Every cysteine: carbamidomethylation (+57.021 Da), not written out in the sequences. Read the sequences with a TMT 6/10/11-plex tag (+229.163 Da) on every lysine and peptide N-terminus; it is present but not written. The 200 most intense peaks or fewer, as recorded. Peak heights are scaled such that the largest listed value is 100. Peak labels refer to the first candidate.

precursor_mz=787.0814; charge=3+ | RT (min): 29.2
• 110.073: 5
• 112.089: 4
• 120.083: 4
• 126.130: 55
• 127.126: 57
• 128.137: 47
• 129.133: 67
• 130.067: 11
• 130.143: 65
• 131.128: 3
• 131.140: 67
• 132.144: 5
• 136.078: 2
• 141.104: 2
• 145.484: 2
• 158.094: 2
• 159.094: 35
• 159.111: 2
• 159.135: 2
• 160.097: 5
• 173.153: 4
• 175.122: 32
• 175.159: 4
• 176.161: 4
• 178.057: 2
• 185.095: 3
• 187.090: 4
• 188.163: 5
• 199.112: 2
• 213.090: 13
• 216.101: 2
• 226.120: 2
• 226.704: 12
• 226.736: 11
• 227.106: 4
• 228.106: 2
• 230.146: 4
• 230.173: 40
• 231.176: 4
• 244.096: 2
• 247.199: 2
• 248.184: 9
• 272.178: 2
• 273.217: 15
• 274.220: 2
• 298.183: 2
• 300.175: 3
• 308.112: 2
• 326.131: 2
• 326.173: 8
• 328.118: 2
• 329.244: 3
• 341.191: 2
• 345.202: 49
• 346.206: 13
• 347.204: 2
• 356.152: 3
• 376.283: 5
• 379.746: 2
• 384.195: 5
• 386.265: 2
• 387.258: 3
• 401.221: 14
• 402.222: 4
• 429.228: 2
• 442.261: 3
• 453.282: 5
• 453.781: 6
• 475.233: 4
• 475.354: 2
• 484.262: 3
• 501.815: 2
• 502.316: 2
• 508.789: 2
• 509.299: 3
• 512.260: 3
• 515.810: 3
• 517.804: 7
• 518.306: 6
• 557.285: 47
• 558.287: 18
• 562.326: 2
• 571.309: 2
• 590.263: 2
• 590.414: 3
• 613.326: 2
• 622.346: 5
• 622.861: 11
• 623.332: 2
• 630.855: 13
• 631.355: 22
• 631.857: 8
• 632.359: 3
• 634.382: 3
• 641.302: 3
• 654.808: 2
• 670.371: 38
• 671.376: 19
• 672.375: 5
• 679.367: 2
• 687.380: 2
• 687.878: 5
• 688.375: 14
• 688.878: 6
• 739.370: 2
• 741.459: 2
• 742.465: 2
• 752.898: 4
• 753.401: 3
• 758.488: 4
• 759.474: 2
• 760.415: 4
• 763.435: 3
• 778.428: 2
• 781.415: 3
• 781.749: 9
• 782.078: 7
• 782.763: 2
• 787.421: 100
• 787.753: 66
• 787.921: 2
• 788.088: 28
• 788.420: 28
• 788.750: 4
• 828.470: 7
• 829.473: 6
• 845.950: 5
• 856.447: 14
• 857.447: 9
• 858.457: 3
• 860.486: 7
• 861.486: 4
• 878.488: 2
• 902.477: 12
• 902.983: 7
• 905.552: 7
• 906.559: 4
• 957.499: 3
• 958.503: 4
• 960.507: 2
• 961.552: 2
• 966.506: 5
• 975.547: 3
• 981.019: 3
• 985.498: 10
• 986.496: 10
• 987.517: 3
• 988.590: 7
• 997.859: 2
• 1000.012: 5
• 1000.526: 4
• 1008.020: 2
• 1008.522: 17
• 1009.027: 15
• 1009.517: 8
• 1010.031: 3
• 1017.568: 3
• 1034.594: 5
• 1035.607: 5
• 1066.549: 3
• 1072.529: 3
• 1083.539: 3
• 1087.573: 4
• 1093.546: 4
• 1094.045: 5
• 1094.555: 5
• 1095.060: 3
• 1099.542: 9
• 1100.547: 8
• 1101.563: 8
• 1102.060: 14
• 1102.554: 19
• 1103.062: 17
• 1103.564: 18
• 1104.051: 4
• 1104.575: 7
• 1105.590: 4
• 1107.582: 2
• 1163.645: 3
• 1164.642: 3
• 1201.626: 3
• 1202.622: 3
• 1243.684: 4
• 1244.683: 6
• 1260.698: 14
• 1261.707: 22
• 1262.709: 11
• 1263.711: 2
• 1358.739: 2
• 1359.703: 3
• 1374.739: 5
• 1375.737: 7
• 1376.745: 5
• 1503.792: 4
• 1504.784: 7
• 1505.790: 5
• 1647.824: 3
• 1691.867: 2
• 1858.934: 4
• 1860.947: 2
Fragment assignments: 175.122 is y1; 401.221 is y3; 758.488 is y4; 379.746 is y4²⁺; 905.552 is y5; 453.282 is y5²⁺; 1034.594 is y6; 517.804 is y6²⁺; 1163.645 is y7; 1260.698 is y8; 630.855 is y8²⁺; 1374.739 is y9; 687.878 is y9²⁺; 1503.792 is y10; 1008.020 is y14²⁺; 345.202 is b1; 442.261 is b2; 557.285 is b3; 670.371 is b4; 856.447 is b5; 985.498 is b6; 1099.542 is b7; 158.094 is y1-NH3; 384.195 is y3-NH3; 741.459 is y4-NH3; 1017.568 is y6-NH3; 1243.684 is y8-NH3; 622.346 is y8-NH3²⁺; 679.367 is y9-NH3²⁺; 828.470 is a5; 957.499 is a6; 781.415 is precursor-NH3³⁺; 185.095 is int. PD-CO; 199.112 is int. PE-CO; 213.090 is int. PD; 216.101 is int. EN-CO; 227.106 is int. PE; 244.096 is int. EN; 272.178 is int. LW-CO; 300.175 is int. LW; 326.173 is int. PDL; 356.152 is int. PEE; 512.260 is int. PDLW; 634.382 is int. EFK; 641.302 is int. PDLWE; 763.435 is int. EEFK; 860.486 is int. PEEFK; 112.089 is imm(R-NH3); 120.083 is imm(F); 159.094 is imm(W); 230.173 is intact tag; 126.130 is reporter; 127.126 is reporter; 128.137 is reporter; 129.133 is reporter; 130.143 is reporter; 131.140 is reporter; 132.144 is reporter isotope; 160.097 is imm(W) isotope; 231.176 is intact tag isotope; 346.206 is b1 isotope; 347.204 is b1 2nd isotope; 402.222 is y3 isotope; 453.781 is y5²⁺ isotope; 518.306 is y6²⁺ isotope; 558.287 is b3 isotope; 671.376 is b4 isotope; 672.375 is b4 2nd isotope; 781.749 is precursor-NH3³⁺ isotope; 782.078 is precursor-NH3³⁺ 2nd isotope; 829.473 is a5 isotope; 857.447 is b5 isotope; 858.457 is b5 2nd isotope; 861.486 is int. PEEFK isotope; 906.559 is y5 isotope; 958.503 is a6 isotope; 986.496 is b6 isotope; 1035.607 is y6 isotope; 1100.547 is b7 isotope; 1101.563 is b7 2nd isotope; 1164.642 is y7 isotope; 1261.707 is y8 isotope; 1262.709 is y8 2nd isotope; 1263.711 is y8 3rd isotope; 1375.737 is y9 isotope; 1376.745 is y9 2nd isotope; 1504.784 is y10 isotope; 1505.790 is y10 2nd isotope
Matches:
#1 DPDLWENPEEFKPER, very high, 99%
Formula: C101[13C]8H161N23[15N]2O33
Calculated mass: 2358.1898 Da
Mass error: +13.8 ppm
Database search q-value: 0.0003
Measured neutral mass: 2358.222 Da
Residues whose order the peaks leave open: P13-E14

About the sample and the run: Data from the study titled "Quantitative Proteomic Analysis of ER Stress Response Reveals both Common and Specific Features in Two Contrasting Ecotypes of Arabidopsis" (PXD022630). Sample species: Arabidopsis thaliana. Sample conditions: material: whole seedlings. Protease used: trypsin. The instrument in this experiment was Q Exactive; ions were fragmented by HCD.